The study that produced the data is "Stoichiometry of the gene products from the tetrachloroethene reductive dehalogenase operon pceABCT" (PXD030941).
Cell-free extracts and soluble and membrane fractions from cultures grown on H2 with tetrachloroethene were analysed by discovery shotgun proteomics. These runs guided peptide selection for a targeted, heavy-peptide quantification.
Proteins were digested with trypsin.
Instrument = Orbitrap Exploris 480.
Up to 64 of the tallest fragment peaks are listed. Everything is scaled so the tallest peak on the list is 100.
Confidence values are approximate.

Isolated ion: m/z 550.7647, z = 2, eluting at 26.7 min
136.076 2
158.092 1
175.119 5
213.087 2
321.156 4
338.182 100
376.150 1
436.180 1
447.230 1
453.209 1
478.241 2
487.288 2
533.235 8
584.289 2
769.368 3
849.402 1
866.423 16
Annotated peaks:
mz,ion
175.119,y1
447.230,y4
584.289,y5
769.368,y7
866.423,y8
158.092,y1-NH3
849.402,y8-NH3
136.076,imm. Y
What it could be:
* YAPGQHGQSR 99%
Molecular formula: C46H69N17O15 | Theoretical neutral mass: 1099.5159 Da | Mass error: -1.0 ppm | Explained intensity: 20% | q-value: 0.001 | Cleavage: one end was not made by the enzyme | Order not shown by the fragments: Y1-A2, G4-Q5, G7-S9